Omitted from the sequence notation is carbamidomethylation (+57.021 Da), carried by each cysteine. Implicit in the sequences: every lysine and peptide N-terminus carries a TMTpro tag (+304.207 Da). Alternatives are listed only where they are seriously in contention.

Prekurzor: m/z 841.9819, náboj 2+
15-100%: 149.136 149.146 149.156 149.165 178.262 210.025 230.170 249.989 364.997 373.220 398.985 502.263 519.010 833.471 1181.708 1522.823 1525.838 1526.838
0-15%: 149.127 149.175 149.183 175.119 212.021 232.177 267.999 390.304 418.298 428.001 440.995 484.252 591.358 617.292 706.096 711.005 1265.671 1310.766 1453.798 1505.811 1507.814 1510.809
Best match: LKSEDEPTR
How sure: 0.99
Calculated monoisotopic mass: 1681.9496 Da
Cleavages seen: 5 of 8
Residues whose order the peaks leave open: K2-E4, P7-T8
Fragment annotation: 175.119 [y1], 373.220 [y3], 502.263 [y4], 617.292 [y5], 1265.671 [y8], 418.298 [b1], 1181.708 [b5], 591.358 [b5²⁺], 1310.766 [b6], 484.252 [y4-H2O], 390.304 [a1], 833.471 [parent-NH3²⁺]

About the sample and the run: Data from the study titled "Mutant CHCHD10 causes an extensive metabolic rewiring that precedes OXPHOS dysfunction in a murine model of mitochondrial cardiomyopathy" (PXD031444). The biological source of the sample is Mus musculus. Conditions of this sample: material: heart. Proteins were cut into peptides with trypsin. Recorded with HCD fragmentation (instrument: Orbitrap Fusion Lumos).